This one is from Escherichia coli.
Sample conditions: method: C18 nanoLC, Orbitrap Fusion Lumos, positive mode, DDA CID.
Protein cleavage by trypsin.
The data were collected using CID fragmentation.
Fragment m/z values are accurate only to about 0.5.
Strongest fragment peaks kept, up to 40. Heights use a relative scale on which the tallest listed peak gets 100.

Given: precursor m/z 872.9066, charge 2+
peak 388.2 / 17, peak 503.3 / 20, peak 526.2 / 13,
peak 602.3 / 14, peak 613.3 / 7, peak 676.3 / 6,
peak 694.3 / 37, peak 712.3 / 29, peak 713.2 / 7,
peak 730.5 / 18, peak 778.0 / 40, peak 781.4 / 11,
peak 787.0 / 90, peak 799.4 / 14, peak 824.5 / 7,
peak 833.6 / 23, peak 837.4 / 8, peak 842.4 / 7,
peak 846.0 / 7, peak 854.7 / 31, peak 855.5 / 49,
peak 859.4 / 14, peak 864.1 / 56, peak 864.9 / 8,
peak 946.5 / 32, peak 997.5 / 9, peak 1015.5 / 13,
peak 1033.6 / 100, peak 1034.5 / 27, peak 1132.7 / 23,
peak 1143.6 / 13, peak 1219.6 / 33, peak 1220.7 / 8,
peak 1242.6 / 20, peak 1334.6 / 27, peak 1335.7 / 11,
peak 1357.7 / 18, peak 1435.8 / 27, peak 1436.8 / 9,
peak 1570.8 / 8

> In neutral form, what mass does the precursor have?
M = (m/z − 1.00728) × 2 = 1743.799 Da.

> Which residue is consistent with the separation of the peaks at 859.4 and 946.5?
The gap is 87.1, which matches serine (S), residue mass 87.0.

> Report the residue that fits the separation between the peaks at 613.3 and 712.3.
The gap amounts to 99.0; the matching residue is valine (V) at residue mass 99.1.

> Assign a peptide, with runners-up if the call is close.
ATHTDSVSSEQVDNVR (confidence 99%)

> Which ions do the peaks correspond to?
y3 at 388.2, y4 at 503.3, b5 at 526.2, y5 at 602.3, b6 at 613.3, b7-H2O at 694.3, b7 at 712.3, b7 isotope at 713.2, y6 at 730.5, y14-H2O++ at 778.0, b8-H2O at 781.4, y14++ at 787.0, b8 at 799.4, y15++ at 837.4, y7-NH3 at 842.4, y7 at 859.4, prec-H2O++ at 864.1, y8 at 946.5, b10-H2O at 997.5, b10 at 1015.5, y9 at 1033.6, y9 isotope at 1034.5, y10 at 1132.7, b11 at 1143.6, y11 at 1219.6, y11 isotope at 1220.7, b12 at 1242.6, y12 at 1334.6, y12 isotope at 1335.7, b13 at 1357.7, y13 at 1435.8, y13 isotope at 1436.8, b15 at 1570.8

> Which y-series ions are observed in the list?
y3, y4, y5, y6, y7, y8, y9, y10, y11, y12, y13, y14 and y15.